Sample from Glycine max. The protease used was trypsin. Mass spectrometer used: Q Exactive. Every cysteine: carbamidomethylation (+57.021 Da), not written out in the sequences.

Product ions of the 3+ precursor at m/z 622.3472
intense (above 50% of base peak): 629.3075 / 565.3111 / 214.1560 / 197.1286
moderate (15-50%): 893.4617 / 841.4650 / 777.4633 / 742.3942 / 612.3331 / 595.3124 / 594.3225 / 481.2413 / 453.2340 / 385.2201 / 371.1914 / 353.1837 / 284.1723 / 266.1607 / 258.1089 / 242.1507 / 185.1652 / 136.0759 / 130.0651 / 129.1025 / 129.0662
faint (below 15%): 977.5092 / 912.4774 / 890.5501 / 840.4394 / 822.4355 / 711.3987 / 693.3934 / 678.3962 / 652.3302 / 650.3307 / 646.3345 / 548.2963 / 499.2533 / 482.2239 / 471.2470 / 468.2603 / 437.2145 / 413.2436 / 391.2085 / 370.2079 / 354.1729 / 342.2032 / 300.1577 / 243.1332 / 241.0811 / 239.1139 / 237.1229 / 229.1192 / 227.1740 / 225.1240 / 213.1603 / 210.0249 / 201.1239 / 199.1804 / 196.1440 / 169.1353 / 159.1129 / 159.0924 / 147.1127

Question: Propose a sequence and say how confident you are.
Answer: QIQELVEAIVLPM[+15.9949]THK
Posterior probability: 0.98

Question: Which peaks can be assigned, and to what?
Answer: y1 = 147.1127, y2 = 284.1723, y3 = 385.2201, y5 = 629.3075, y6 = 742.3942, y7 = 841.4650, b2 = 242.1507, b3 = 370.2079, b4 = 499.2533, b5 = 612.3331, b6 = 711.3987, b7 = 840.4394, y1-18 = 129.1025, y2-18 = 266.1607, y4-64 = 468.2603, y5-64 = 565.3111, y6-64 = 678.3962, y7-64 = 777.4633, y8-64 = 890.5501, b2-17 = 225.1240, b3-17 = 353.1837, b4-18 = 481.2413, b4-17 = 482.2239, b5-18 = 594.3225, b5-17 = 595.3124, b6-18 = 693.3934, b7-18 = 822.4355, b8-18 = 893.4617, a2 = 214.1560, int LV-28 = 185.1652, int VE-28 = 201.1239, int LV = 213.1603, int VE = 229.1192, int TH = 239.1139, int EL = 243.1332, int QE = 258.1089, int VEA = 300.1577, int ELV = 342.2032, int IQE = 371.1914, int ELVE = 471.2470